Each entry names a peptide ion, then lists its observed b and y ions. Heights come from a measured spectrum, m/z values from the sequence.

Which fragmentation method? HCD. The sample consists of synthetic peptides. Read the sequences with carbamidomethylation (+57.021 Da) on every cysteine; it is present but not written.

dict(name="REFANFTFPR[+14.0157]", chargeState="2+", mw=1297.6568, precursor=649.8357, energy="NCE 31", mz=np.array([189.135,286.151,286.187,383.188,433.711,504.257,534.303,618.299,681.372,765.368,795.415,866.416,1013.484,1110.537,1142.563]), intensity=np.array([24,8,16,2,3,2,9,14,8,11,8,33,100,15,32]), ion=["y1","b2","y2","b6^2","b7^2","b4","y4","b5","y5","b6","y6","b7","b8","b9","y9"])

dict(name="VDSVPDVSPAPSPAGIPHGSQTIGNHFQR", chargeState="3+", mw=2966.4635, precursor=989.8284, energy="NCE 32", mz=np.array([175.119,215.103,302.135,303.178,401.203,450.246,498.256,587.305,613.283,622.810,701.348,712.351,739.866,758.369,796.408,824.919,860.437,871.453,908.964,952.480,972.501,1001.006,1036.525,1085.051,1100.560,1128.567,1178.101,1187.592,1235.615,1244.613,1284.141,1381.672,1434.705,1478.725,1591.809,1648.830,1719.867,1816.920]), intensity=np.array([9,35,62,4,7,5,2,7,7,2,3,3,42,20,4,5,2,5,36,7,10,80,18,100,5,49,16,5,5,24,67,5,2,86,3,6,2,5]), ion=["y1","b2","b3","y2","b4","y3","b5","y4","b6","y11^2","y5","b7","y13^2","y6","y14^2","y15^2","y16^2","y7","y17^2","y18^2","y8","y19^2","y20^2","y21^2","y9","y22^2","y23^2","y10","y24^2","y11","y25^2","y12","y28^2","y13","y14","y15","y16","y17"])

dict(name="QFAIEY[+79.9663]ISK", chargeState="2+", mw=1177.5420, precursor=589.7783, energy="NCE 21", mz=np.array([147.113,234.145,276.134,347.171,347.229,416.696,452.215,460.255,525.749,719.301,832.385,903.422,945.412,1032.444,1050.491]), intensity=np.array([5,12,21,12,6,21,21,4,3,100,36,40,2,1,3]), ion=["y1","y2","b2","b3","y3","y6^2","y7^2","b4","y8^2","y5","y6","y7","b7","b8","y8"])